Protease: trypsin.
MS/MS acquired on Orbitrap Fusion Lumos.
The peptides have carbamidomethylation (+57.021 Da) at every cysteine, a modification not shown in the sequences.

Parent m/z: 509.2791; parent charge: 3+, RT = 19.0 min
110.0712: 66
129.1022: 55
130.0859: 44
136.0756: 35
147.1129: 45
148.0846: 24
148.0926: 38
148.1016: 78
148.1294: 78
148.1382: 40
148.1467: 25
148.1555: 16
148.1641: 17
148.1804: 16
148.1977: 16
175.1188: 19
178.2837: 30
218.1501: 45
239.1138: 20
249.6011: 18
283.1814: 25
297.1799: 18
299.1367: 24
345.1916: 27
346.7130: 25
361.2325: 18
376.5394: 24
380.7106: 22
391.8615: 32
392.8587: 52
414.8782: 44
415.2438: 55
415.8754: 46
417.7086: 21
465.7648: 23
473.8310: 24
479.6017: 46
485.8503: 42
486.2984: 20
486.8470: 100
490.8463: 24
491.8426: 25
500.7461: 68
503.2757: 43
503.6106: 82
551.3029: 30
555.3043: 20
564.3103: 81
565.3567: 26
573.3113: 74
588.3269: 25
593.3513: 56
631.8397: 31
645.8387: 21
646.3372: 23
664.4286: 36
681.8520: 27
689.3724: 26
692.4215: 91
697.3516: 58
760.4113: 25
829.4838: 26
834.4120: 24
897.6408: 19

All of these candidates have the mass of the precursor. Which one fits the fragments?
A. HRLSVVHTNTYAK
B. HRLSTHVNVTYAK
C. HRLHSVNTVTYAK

A; HRLSVVHTNTYAK.

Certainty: 0.99
Peak assignments:
y1 147.1129
y2 218.1501
y6 697.3516
y7 834.4120
y7²⁺ 417.7086
b5 593.3513
b5²⁺ 297.1799
b6 692.4215
b6²⁺ 346.7130
b7 829.4838
b7²⁺ 415.2438
b8²⁺ 465.7648
b10²⁺ 573.3113
y1-H2O 129.1022
y1-NH3 130.0859
b10-H2O²⁺ 564.3103
b11-H2O²⁺ 645.8387
b11-NH3²⁺ 646.3372
b12-NH3²⁺ 681.8520
a5 565.3567
a6 664.4286
precursor-H2O³⁺ 503.2757
int. HT 239.1138
imm H 110.0712
imm Y 136.0756